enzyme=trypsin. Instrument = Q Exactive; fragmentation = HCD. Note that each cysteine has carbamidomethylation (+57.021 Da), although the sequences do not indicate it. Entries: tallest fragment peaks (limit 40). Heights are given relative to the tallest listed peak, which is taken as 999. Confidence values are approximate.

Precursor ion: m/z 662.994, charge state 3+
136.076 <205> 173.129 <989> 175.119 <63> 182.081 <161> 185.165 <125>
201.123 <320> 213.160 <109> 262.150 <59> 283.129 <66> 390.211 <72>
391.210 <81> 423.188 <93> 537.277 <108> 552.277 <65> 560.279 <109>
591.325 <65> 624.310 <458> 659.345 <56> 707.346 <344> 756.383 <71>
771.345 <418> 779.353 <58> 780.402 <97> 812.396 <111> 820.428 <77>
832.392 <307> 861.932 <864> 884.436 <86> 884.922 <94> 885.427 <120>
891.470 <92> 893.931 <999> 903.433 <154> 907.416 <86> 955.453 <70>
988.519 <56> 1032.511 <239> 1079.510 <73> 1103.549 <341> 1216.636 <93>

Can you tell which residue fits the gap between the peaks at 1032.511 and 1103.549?
Difference 71.038, in line with alanine (A) (residue mass 71.037).

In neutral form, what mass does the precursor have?
1985.960 Da, which is the difference m/z − 1.00728 multiplied by 3.

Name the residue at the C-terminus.
Arginine, i.e. R.

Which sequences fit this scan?
TVYARPGTADAIM[+15.9949]SFQSR
Confidence: 0.99
Other possibilities: none in contention

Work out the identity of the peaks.
y1 (175.12), y2 (262.15), y3 (390.21), y4 (537.28), y5 (624.31), y6 (771.35), y7 (884.44), y15²⁺ (812.40), y16²⁺ (893.93), b2 (201.12), b5 (591.33), b10 (1032.51), b11 (1103.55), b11²⁺ (552.28), b12 (1216.64), y6-CH4SO (707.35), y7-CH4SO (820.43), y8-CH4SO (891.47), y15-CH4SO²⁺ (780.40), y16-CH4SO²⁺ (861.93), y16-H2O²⁺ (884.92), a2 (173.13), internal-YAR (391.21), imm. Y (136.08), y16-H2O²⁺ isotope (885.43)

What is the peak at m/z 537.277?
m/z 537.277 is assigned as y4, that is, the last 4 residues (FQSR), charge 1+.